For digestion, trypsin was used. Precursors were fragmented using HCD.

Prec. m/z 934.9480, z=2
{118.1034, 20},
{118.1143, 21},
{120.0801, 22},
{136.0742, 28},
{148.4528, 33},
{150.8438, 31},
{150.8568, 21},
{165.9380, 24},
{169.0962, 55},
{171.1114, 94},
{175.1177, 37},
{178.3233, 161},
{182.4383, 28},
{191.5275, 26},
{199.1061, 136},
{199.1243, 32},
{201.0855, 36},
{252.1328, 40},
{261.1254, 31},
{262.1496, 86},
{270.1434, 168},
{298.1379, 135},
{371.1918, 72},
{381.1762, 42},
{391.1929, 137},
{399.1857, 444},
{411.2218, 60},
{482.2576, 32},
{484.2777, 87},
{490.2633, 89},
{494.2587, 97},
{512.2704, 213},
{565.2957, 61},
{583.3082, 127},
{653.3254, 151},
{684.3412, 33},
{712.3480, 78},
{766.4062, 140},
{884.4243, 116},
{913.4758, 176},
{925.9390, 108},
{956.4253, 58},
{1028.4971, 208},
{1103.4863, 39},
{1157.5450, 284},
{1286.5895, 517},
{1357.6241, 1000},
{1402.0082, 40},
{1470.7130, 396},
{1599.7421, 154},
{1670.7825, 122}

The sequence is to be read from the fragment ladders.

Converting the precursor at m/z 934.9480 (2+) to neutral mass gives 1867.881 Da.

y ladder (C-terminus first), start = water + proton (19.018):
y1 175.1177: +156.0999 = R
y2 262.1496: +87.0319 = S
y3 391.1929: +129.0433 = E
y4 490.2633: +99.0704 = V
y5 653.3254: +163.0621 = Y
y6 766.4062: +113.0808 = L/I
y7 913.4758: +147.0696 = F
y8 1028.4971: +115.0213 = D
y9 1157.5450: +129.0479 = E
y10 1286.5895: +129.0445 = E
y11 1357.6241: +71.0346 = A
y12 1470.7130: +113.0889 = L/I
y13 1599.7421: +129.0291 = E
y14 1670.7825: +71.0404 = A
From the final y ion to the whole peptide (MH+): 198.11 = a gap, perhaps P + T

Beginning at a proton (1.007), read the b ions from the N-terminus:
b2 199.1061: +198.0988 = a gap, perhaps P + T
b3 270.1434: +71.0373 = A
b4 399.1857: +129.0423 = E
b5 512.2704: +113.0847 = L/I
b6 583.3082: +71.0378 = A
b7 712.3480: +129.0398 = E
b9 956.4253: +244.0773 = a gap, perhaps D + E, or M(+15.99) + P
b10 1103.4863: +147.0610 = F

From these steps alone: [gap 198.0988]AELAEEDFLYVESR. Each L may be isoleucine.

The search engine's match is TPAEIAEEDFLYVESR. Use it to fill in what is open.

TP weighs 198.100, for the gap of 198.0988.
The whole peptide comes to 1867.884 Da, against 1867.881 measured.

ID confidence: secure
Peak assignments: 120.0801 imm F, 136.0742 imm Y, 169.0962 internal PA, 171.1114 a2, 175.1177 y1, 199.1061 b2, 201.0855 internal AE, 252.1328 b3-18, 262.1496 y2, 270.1434 b3, 298.1379 internal PAE, 371.1918 a4, 381.1762 b4-18, 391.1929 y3, 399.1857 b4, 411.2218 internal PAEI, 482.2576 internal PAEIA, 484.2777 a5, 490.2633 y4, 494.2587 b5-18, 512.2704 b5, 565.2957 b6-18, 583.3082 b6, 653.3254 y5, 712.3480 b7, 766.4062 y6, 884.4243 y15^2, 913.4758 y7, 925.9390 precursor-18^2, 956.4253 b9, 1028.4971 y8, 1103.4863 b10, 1157.5450 y9, 1286.5895 y10, 1357.6241 y11, 1470.7130 y12, 1599.7421 y13, 1670.7825 y14